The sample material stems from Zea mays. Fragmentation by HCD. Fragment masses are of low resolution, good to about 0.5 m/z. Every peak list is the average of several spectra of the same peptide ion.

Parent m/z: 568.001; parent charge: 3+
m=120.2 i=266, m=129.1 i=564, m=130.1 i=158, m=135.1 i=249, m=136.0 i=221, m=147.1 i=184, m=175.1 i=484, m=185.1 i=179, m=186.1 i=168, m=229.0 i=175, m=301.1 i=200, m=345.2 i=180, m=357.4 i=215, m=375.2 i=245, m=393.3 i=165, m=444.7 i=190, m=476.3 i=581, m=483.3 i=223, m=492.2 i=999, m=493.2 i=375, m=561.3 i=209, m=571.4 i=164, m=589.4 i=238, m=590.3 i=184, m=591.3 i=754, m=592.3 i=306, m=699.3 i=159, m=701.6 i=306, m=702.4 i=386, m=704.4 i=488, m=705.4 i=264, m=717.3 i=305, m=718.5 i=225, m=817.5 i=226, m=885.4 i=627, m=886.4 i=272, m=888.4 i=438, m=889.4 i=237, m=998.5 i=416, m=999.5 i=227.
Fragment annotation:
175.1: y1
345.2: y3
492.2: y4
591.3: y5
704.4: y6
817.5: y7
888.4: y8
444.7: y8(2+)
717.3: b7
885.4: b9
998.5: b10
229.0: y2-NH3
483.3: b5-H2O
699.3: b7-H2O
120.2: immonium F
592.3: y5 iso1
705.4: y6 iso1
886.4: b9 iso1
889.4: y8 iso1
999.5: b10 iso1
Candidate peptides:
1) KGTLTDTPAILVFVAR (0.99)
Mods: none
Chemical formula: C78H132N20O22
Monoisotopic mass: 1700.9825 Da
Intensity explained: 58%
Backbone bonds with an ion: 8 of 15